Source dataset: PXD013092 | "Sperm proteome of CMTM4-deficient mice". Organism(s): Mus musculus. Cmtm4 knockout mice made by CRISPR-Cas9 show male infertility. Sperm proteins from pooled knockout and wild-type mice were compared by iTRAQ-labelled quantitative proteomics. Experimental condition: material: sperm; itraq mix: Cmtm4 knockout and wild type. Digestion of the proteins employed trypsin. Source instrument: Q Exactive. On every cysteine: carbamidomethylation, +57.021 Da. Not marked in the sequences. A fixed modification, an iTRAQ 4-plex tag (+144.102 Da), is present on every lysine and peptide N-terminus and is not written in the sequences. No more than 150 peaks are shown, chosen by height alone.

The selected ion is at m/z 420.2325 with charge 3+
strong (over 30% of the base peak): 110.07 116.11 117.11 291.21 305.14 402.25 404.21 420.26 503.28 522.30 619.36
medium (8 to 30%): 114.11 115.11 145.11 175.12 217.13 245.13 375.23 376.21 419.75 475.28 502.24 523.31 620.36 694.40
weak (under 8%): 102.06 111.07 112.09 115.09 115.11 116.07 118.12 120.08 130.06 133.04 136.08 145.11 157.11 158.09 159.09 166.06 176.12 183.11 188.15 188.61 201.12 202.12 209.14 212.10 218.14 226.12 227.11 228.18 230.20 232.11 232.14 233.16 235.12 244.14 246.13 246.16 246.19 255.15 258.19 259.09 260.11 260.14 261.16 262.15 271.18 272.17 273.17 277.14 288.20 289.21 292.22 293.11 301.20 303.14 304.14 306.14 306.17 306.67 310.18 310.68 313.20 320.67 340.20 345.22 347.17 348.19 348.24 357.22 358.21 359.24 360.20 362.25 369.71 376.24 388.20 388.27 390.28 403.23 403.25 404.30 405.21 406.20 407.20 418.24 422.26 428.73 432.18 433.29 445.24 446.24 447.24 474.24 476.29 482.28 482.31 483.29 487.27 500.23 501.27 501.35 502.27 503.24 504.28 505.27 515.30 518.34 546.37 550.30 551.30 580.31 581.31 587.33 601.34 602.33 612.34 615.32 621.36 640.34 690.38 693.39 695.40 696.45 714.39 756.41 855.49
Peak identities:
ion	m/z
imm. H	110.07
imm. H isotope	111.07
imm. R-NH3	112.09
reporter	114.11
reporter	115.11
reporter	115.11
reporter	116.11
reporter	117.11
reporter isotope	118.12
imm. F	120.08
imm. C(cam)	133.04
intact tag	145.11
y(1)-H2O	157.11
y(1)-NH3	158.09
y(1)	175.12
y(1) isotope	176.12
int. LS-H2O	183.11
int. LS	201.12
int. FL-CO	233.16
int. HP	235.12
y(2)-H2O	244.14
y(2)-NH3	245.13
y(2)-NH3 isotope	246.13
int. FL	261.16
y(2)	262.15
a(1)	277.14
b(1)	305.14
b(1) isotope	306.14
y(5)^2	310.18
y(5)^2 isotope	310.68
b(4)^2	320.67
int. FLS	348.19
y(3)-H2O	357.22
y(3)-NH3	358.21
y(6)-H2O^2	369.71
y(3)	375.23
a(2)	376.21
y(3) isotope	376.24
b(2)	404.21
b(2) isotope	405.21
int. PFLS	445.24
a(3)	475.28
a(3) isotope	476.29
b(3)	503.28
b(3) isotope	504.28
y(4)-NH3	505.27
y(4)	522.30
y(4) isotope	523.31
y(5)-H2O	601.34
y(5)-NH3	602.33
a(4)	612.34
y(5)	619.36
y(5) isotope	620.36
y(5) 2nd isotope	621.36
b(4)	640.34
y(6)	756.41
y(7)	855.49
Peptide candidates:
1. CVVHPFLSR (0.99)
Modified residues: only the fixed ones; Theoretical neutral mass: 1257.6774 Da; Mass error: -1.4 ppm; Backbone bonds with an ion: 8 of 8; Protein: Valine--tRNA ligase (Vars1, Q9Z1Q9); Residues: 562-570; Organism: Mus musculus